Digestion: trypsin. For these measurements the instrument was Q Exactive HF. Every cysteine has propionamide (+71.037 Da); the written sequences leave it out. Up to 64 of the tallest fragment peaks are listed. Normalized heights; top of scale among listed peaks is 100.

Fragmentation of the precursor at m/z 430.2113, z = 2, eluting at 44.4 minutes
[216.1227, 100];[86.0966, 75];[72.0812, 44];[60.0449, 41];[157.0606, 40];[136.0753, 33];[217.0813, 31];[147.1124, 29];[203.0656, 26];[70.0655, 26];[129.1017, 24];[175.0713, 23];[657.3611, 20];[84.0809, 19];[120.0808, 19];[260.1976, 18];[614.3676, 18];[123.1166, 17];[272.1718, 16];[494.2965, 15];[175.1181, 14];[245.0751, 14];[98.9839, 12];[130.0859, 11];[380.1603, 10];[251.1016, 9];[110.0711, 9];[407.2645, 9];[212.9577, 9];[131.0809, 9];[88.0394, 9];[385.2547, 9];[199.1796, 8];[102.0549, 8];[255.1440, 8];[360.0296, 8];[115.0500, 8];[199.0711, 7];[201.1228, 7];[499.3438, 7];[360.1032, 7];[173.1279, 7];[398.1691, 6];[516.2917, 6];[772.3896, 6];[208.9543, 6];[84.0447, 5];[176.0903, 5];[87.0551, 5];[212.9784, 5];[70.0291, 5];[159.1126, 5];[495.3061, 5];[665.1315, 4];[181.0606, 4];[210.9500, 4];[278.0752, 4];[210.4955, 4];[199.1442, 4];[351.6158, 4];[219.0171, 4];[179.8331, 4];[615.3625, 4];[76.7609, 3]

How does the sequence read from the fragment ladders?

A neutral mass of 858.408 Da follows from the precursor at m/z 430.2113 with charge 2+.

y series, C-terminal end first, starting from the mass of water plus a proton (19.018):
y1 147.1124: +128.0946 = K
y2 260.1976: +113.0852 = L/I
y3 407.2645: +147.0669 = F
y4 494.2965: +87.0320 = S
y5 657.3611: +163.0646 = Y
y6 772.3896: +115.0285 = D
Step from the final y ion to the whole peptide (MH+): 87.03 = S

The peptide in the match is SDYSFLK, at 858.412 Da by calculation. Note that the steps do not separate L from I.

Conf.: almost certain, 99%
Peak annotations:
60.0449,a1
84.0809,Imm-K-NH3
86.0966,Imm-L/I
88.0394,Imm-D
120.0808,Imm-F
129.1017,y1-H2O
130.0859,y1-NH3
136.0753,Imm-Y
147.1124,y1
175.0713,a2
203.0656,b2
260.1976,y2
380.1603,int. YSF-H2O
398.1691,int. YSF
407.2645,y3
494.2965,y4
657.3611,y5
772.3896,y6